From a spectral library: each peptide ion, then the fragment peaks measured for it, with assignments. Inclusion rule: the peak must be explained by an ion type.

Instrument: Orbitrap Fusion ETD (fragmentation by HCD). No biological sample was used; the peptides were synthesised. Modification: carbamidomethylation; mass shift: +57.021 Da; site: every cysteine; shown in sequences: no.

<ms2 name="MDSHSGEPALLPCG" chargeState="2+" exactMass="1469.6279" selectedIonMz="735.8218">
<x>110.071 230.096 236.070 258.090 333.122 443.171 446.207 471.163 513.222 558.198 597.210 615.218 716.269 726.249 744.261 841.312 884.362 912.351 997.440 1025.434 1110.522 1120.515 1138.518</x>
<int>1.2 7.5 21.2 19.0 100.0 1.3 6.6 2.9 1.9 3.6 1.0 2.0 2.8 3.2 25.1 1.1 1.4 12.0 5.8 24.7 5.7 3.6 32.0</int>
<label>"imm H" "internal PC-CO" "y2+" "internal PC" "y3+" "a4+" "y4+" "b4+" "b10++" "b5+" "b6-H2O+" "b6+" "a7+" "b7-H2O+" "b7+" "b8+" "a9+" "b9+" "a10+" "b10+" "a11+" "b11-H2O+" "b11+"</label>
</ms2>
Conf.: 0.99

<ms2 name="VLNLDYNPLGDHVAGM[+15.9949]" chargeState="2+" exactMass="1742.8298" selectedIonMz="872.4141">
<x>110.071 136.075 185.164 200.139 213.159 228.134 253.093 327.202 343.160 456.246 530.239 555.313 619.315 702.289 815.386 832.402 848.420 912.421 962.481 1026.460 1189.533 1304.553 1417.628</x>
<int>7.8 15.3 42.0 18.0 31.3 50.3 22.5 56.9 17.8 7.2 19.6 7.2 22.0 29.7 7.6 15.4 27.0 100.0 12.1 38.5 23.6 27.0 7.0</int>
<label>"imm H" "imm Y" "a2+" "internal LN-CO" "b2+" "internal LN" "internal DH" "b3+" "internal NLD" "internal LNLD" "y5+" "b5+" "internal PLGDHV" "y7+" "y8+" "b7+" "y9-CH4SO+" "y9+" "y10-CH4SO+" "y10+" "y11+" "y12+" "y13+"</label>
</ms2>
Conf.: 0.90

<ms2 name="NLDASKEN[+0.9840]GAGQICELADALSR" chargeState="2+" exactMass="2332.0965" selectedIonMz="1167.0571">
<x>200.138 216.134 228.134 262.150 343.164 414.196 446.271 501.226 561.302 632.336 740.355 741.336 745.420 758.368 873.394 916.939 960.464 995.978 1034.490 1053.483 1147.587 1158.053 1158.547 1332.668 1333.651 1460.717 1575.756 1576.734 1704.767</x>
<int>29.2 16.2 36.4 19.7 26.1 26.4 100.0 20.4 25.1 28.8 22.9 8.9 21.0 53.3 75.1 21.6 26.0 35.0 42.4 22.6 33.9 23.0 72.5 27.6 22.6 83.9 49.1 44.2 19.9</int>
<label>"a2+" "internal SK" "b2+" "y2+" "b3+" "b4+" "y4+" "b5+" "y5+" "y6+" "b7-H2O+" "b7-NH3+" "y7+" "b7+" "b8+" "y17++" "y18++" "y19++" "y9+" "y20++" "y10+" "prec-H2O++" "prec-NH3++" "y12+" "y12+ M+1" "y14+" "y15+" "y15+ M+1" "y16+"</label>
</ms2>
Conf.: 0.99